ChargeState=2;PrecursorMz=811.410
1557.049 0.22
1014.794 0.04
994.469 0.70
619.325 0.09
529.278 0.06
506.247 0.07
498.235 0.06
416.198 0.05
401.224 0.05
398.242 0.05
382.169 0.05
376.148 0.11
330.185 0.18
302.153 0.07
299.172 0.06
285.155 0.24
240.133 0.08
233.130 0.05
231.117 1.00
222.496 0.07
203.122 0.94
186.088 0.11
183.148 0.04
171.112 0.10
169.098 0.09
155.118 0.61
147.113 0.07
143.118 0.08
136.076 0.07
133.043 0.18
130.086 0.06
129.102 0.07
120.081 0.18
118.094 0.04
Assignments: y1 (147.113), y4 (506.247), y5 (619.325), y8 (994.469), b2 (231.117), b3 (330.185), b4 (401.224), y1-H2O (129.102), y1-NH3 (130.086), b5-NH3 (498.235), a2 (203.122), int. VA-CO (143.118), int. VA (171.112), int. AN (186.088), int. VAN (285.155), int. ANL (299.172), int. MVA (302.153), int. PYD (376.148), int. VANL (398.242), int. MVAN (416.198), imm. Y (136.076)
ID: VMVANLPYDLTEEK
Estimated confidence: 99%
Formula: C72H116N16O24S
Monoisotopic mass: 1620.8069 Da
Explained intensity: 71%
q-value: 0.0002
From protein: RRM domain-containing protein (SMACR_04785, A0A8S9A4D6)
Neutral mass: 1620.805 Da
Stretches of unproven order: V1-M2, N5-L6, P7-D9, T11-E13

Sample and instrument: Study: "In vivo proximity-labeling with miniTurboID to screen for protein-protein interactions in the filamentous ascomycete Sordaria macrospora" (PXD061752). The sample material stems from Sordaria macrospora. The sample: material: mycelium, biotin affinity-enriched proteins; medium: Biomalt maize medium. Digestion: trypsin. Which instrument? Q Exactive HF. The software merged each recognised isotope cluster into one peak at charge 1.